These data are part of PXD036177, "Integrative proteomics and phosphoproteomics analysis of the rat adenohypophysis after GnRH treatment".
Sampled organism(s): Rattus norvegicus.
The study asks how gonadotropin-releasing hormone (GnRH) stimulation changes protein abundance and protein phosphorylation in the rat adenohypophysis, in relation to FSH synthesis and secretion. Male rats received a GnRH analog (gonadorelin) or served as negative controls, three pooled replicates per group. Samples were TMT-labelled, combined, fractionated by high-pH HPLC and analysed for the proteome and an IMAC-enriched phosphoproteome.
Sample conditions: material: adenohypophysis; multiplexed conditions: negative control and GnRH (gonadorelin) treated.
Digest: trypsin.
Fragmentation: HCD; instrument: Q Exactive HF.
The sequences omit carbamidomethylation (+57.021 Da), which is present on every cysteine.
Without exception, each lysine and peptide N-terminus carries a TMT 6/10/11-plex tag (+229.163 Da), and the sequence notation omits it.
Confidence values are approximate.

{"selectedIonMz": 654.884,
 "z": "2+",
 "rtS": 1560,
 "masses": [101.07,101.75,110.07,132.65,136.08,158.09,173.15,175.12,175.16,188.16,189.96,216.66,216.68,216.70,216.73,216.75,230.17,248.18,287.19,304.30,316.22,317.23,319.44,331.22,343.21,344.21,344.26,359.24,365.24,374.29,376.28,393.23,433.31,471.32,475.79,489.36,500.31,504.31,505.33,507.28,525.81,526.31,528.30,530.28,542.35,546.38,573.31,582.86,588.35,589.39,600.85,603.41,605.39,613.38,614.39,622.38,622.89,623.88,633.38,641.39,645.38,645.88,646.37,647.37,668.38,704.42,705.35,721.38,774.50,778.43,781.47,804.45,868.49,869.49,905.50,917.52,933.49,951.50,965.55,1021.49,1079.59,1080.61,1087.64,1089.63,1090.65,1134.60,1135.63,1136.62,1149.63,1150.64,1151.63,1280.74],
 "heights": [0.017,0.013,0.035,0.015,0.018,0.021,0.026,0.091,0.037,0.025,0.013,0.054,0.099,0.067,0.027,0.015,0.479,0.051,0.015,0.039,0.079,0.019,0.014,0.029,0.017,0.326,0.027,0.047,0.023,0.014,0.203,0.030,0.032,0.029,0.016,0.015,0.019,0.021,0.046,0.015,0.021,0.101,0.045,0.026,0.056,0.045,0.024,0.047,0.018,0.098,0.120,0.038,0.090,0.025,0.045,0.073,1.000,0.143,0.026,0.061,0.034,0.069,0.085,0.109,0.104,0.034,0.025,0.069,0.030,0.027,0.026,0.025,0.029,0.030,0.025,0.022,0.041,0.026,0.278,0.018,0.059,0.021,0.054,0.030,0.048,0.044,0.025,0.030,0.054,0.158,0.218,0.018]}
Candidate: NPSIYEK (very high)
Mods: only the fixed ones | Elemental formula: C54[13C]8H99N11[15N]2O17 | Calculated monoisotopic mass: 1307.7491 Da | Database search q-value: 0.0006 | Protein: SAP30 binding protein (Sap30bp, F7FPJ9) | Species: Rattus norvegicus | Neutral mass: 1307.753 Da
Annotation: {"136.08": "immonium Y", "230.17": "tag ion", "316.22": "a1+", "344.21": "b1+", "376.28": "y1+", "500.31": "a3+", "505.33": "y2+", "528.30": "b3+", "641.39": "b4+", "645.88": "parent-H2O++", "646.37": "parent-NH3++", "668.38": "y3+", "781.47": "y4+", "804.45": "b5+", "868.49": "y5+", "869.49": "y5+ M+1", "905.50": "a6+", "933.49": "b6+", "965.55": "y6+"}